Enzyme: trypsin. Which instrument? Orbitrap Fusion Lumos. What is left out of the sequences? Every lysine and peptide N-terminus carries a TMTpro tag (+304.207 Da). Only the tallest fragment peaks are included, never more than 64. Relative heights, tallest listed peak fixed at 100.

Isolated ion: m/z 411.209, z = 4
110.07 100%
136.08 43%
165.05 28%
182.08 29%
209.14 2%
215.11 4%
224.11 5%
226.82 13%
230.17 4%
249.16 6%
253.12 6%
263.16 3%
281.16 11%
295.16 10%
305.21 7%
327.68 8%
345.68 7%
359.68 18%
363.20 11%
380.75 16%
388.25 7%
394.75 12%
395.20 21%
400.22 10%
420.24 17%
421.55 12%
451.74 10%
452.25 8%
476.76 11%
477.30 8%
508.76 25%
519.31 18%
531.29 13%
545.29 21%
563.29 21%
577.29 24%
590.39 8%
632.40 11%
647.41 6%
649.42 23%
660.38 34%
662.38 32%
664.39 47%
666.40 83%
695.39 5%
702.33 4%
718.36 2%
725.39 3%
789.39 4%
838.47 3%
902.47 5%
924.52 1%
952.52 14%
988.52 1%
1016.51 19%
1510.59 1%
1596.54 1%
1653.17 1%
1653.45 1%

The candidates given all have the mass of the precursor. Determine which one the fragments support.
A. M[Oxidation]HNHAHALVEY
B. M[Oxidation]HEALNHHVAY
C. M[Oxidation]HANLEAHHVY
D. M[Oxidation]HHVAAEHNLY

B = M[Oxidation]HEALNHHVAY. The counts of b and y ions that match are 3 for A, 13 for B, 5 for C and 3 for D.

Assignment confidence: 0.99
Assigned peaks: immonium H at 110.07, immonium Y at 136.08, y1 at 182.08, y2 at 253.12, b2^2 at 295.16, tag ion at 305.21, b3^2 at 359.68, b4^2 at 395.20, b5^2 at 451.74, b1 at 452.25, b6^2 at 508.76, b7^2 at 577.29, b3 at 718.36, b4-CH4SO at 725.39, b4 at 789.39, b5-CH4SO at 838.47, b5 at 902.47, b6-CH4SO at 952.52, a6 at 988.52, b6 at 1016.51